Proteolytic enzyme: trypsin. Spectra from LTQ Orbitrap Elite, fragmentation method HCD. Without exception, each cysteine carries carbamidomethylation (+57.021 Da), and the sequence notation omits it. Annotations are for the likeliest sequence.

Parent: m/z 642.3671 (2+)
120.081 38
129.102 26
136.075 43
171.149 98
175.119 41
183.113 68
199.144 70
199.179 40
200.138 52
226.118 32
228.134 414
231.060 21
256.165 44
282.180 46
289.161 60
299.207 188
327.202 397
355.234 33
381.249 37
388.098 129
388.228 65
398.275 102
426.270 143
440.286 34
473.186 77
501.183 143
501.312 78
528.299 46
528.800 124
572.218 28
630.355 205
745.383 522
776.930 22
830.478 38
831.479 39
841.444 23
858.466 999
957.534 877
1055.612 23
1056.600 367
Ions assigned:
ion	m/z
y1 +R	175.119
y2 +N	289.161
y3 +V	388.228
y4 +L	501.312
y5 +E	630.355
y6 +D	745.383
y7 +I	858.466
y8 +V	957.534
y9 +V	1056.600
y9²⁺	528.800
b3 +AGV	228.134
b4 +V	327.202
b5 +V	426.270
y7-NH3	841.444
a3	200.138
a4	299.207
a5	398.275
internal VV-CO	171.149
internal VV	199.144
internal GVV	256.165
internal GVVV	355.234
Possible peptides: {"AGVVVIDELVNR": "high"}
Modified residues: none; Formula: C56H98N16O18; Monoisotopic mass: 1282.7245 Da; Precursor error: -3.8 ppm; Share of listed intensity explained: 84%; Cleavages seen: 9 of 11; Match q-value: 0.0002; Measured neutral mass: 1282.720 Da; Order taken from the database: A1-V3